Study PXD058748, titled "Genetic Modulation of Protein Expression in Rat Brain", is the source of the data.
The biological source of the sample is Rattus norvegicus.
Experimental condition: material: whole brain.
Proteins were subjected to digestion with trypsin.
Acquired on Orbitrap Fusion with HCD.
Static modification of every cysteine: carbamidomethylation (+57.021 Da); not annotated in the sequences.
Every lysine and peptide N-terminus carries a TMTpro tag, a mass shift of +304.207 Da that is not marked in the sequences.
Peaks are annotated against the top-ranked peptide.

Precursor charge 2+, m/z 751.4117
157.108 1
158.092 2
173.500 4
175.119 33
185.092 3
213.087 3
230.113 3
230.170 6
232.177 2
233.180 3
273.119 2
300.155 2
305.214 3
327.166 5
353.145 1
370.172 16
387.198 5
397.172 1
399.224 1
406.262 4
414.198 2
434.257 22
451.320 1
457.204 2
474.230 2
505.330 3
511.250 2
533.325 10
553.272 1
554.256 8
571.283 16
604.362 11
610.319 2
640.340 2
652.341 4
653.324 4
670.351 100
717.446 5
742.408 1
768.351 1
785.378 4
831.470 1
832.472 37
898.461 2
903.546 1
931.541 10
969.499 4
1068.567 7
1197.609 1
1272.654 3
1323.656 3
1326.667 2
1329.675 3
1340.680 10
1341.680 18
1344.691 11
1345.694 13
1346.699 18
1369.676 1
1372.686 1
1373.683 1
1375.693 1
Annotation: y1-H2O = 157.108, y1-NH3 = 158.092, y1 = 175.119, PS internal = 185.092, PD internal = 213.087, y2-NH3 = 273.119, ALD internal = 300.155, tag ion = 305.214, y6-NH3++ = 327.166, y3-NH3 = 370.172, y3 = 387.198, PSPD internal = 397.172, VALD internal = 399.224, a1 = 406.262, b1 = 434.257, y4-NH3 = 457.204, y4 = 474.230, a2 = 505.330, b2 = 533.325, y5-H2O = 553.272, y5-NH3 = 554.256, y5 = 571.283, b3 = 604.362, y6-H2O = 652.341, y6-NH3 = 653.324, y6 = 670.351, b4 = 717.446, precursor-H2O++ = 742.408, y7-NH3 = 768.351, y7 = 785.378, b5 = 832.472, y8 = 898.461, a6 = 903.546, b6 = 931.541, y9 = 969.499, y10 = 1068.567
Best candidate: EVALDVPSPDR - 0.99
Molecular formula: C59[13C]7H109N15[15N]2O22
Precursor mass error: -1.3 ppm
Intensity explained: 74%
Bond coverage: 9 of 10
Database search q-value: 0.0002
Organism: Rattus norvegicus
Precursor neutral mass: 1500.809 Da